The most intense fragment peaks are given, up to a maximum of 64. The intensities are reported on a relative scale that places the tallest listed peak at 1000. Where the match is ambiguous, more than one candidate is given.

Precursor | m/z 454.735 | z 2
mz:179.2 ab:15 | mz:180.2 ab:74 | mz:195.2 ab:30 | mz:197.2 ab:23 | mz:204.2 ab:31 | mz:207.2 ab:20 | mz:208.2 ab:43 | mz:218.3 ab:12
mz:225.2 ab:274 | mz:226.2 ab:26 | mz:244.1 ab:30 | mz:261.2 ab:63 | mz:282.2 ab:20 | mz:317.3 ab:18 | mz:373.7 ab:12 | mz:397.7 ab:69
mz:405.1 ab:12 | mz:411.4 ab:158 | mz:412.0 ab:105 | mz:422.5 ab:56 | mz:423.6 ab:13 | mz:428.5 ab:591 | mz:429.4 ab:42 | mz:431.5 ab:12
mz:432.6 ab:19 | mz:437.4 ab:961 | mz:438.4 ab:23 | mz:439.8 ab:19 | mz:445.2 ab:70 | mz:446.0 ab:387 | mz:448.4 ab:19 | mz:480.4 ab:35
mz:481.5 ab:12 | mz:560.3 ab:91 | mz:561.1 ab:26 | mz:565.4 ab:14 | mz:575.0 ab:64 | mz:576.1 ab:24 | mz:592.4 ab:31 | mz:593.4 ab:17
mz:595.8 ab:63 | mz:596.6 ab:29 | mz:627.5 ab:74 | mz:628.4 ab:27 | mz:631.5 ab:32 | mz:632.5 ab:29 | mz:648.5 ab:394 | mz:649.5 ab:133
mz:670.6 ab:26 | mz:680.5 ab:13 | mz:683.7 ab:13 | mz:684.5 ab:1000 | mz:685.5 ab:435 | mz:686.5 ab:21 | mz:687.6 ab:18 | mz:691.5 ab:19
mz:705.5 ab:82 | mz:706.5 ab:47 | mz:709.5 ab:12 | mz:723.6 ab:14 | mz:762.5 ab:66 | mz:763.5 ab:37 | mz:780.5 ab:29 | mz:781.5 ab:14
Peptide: SHGFYLGK
Confidence in the match: 99%
Share of listed intensity explained: 45%
Bond coverage: 6 of 7
Taxon: Selaginella moellendorffii
Peak annotations: y2 at 204.2; y4 at 480.4; y5 at 627.5; y6 at 684.5; b2 at 225.2; b3 at 282.2; b4 at 429.4; b5 at 592.4; b6 at 705.5; b7 at 762.5; b2-H2O at 207.2; a2 at 197.2; b4-H2O or y7++ at 411.4; parent-H2O++ at 446.0; y4 iso1 at 481.5; y5 iso1 at 628.4; y6 iso1 at 685.5; b6 iso1 at 706.5; b7 iso1 at 763.5

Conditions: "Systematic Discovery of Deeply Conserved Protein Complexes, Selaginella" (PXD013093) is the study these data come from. Sample: Selaginella moellendorffii. Enzyme used for proteolysis: trypsin. Instrument: Orbitrap Fusion Lumos. Fragment m/z values are accurate only to about 0.5.